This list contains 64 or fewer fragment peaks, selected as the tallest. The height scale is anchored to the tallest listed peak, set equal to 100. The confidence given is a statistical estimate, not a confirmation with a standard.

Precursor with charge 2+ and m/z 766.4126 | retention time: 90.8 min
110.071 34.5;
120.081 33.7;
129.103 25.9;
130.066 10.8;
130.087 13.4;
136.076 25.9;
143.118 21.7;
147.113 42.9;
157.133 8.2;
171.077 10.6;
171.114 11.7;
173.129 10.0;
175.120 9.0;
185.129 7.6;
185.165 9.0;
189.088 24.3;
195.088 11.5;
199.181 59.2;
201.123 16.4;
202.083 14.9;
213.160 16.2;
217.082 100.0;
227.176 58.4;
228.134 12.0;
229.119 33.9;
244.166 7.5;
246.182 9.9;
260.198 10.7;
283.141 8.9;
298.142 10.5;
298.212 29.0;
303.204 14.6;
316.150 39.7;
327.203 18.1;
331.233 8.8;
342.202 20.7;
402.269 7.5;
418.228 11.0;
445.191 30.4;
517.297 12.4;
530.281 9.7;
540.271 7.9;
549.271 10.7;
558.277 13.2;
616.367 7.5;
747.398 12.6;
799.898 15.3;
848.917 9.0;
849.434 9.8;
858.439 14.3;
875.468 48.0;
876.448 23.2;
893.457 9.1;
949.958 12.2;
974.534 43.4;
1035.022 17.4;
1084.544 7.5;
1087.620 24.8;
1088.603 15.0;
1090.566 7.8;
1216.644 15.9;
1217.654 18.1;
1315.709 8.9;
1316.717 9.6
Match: SEVELVQMVVDGVK, probability 99%
Mods: none | Theoretical neutral mass: 1530.7963 Da | Bond coverage: 12 of 13 | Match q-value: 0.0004 | Protein: Creatine kinase B-type (Ckb, Q04447) | Peptide ends: one end was not made by the enzyme | Order not fixed by the main ion series: S1-E2
Ions assigned:
110.071 34.5 <n/a>;
120.081 33.7 <n/a>;
129.103 25.9 <y1-H2O>;
130.066 10.8 <n/a>;
130.087 13.4 <y1-NH3>;
136.076 25.9 <n/a>;
143.118 21.7 <n/a>;
147.113 42.9 <y1>;
157.133 8.2 <n/a>;
171.077 10.6 <n/a>;
171.114 11.7 <n/a>;
173.129 10.0 <n/a>;
175.120 9.0 <n/a>;
185.129 7.6 <n/a>;
185.165 9.0 <internal LV-CO>;
189.088 24.3 <a2>;
195.088 11.5 <n/a>;
199.181 59.2 <n/a>;
201.123 16.4 <internal EV-CO>;
202.083 14.9 <n/a>;
213.160 16.2 <internal LV>;
217.082 100.0 <b2>;
227.176 58.4 <n/a>;
228.134 12.0 <internal VQ>;
229.119 33.9 <internal EV>;
244.166 7.5 <n/a>;
246.182 9.9 <y2>;
260.198 10.7 <n/a>;
283.141 8.9 <n/a>;
298.142 10.5 <b3-H2O>;
298.212 29.0 <n/a>;
303.204 14.6 <y3>;
316.150 39.7 <b3>;
327.203 18.1 <n/a>;
331.233 8.8 <n/a>;
342.202 20.7 <internal VEL>;
402.269 7.5 <n/a>;
418.228 11.0 <y4>;
445.191 30.4 <b4>;
517.297 12.4 <y5>;
530.281 9.7 <a5>;
540.271 7.9 <b5-H2O>;
549.271 10.7 <n/a>;
558.277 13.2 <b5>;
616.367 7.5 <y6>;
747.398 12.6 <y7>;
799.898 15.3 <n/a>;
848.917 9.0 <n/a>;
849.434 9.8 <n/a>;
858.439 14.3 <y8-NH3>;
875.468 48.0 <y8>;
876.448 23.2 <n/a>;
893.457 9.1 <n/a>;
949.958 12.2 <n/a>;
974.534 43.4 <y9>;
1035.022 17.4 <n/a>;
1084.544 7.5 <n/a>;
1087.620 24.8 <y10>;
1088.603 15.0 <n/a>;
1090.566 7.8 <n/a>;
1216.644 15.9 <y11>;
1217.654 18.1 <y11 13C>;
1315.709 8.9 <y12>;
1316.717 9.6 <y12 13C>

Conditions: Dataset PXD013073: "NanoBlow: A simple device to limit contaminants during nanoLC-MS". The sample was prepared from Mus musculus. Recorded for this sample: material: brain tryptic digest; dose: 100 ng peptide injected. Proteolysis: trypsin. Spectra from Q Exactive, fragmentation method HCD.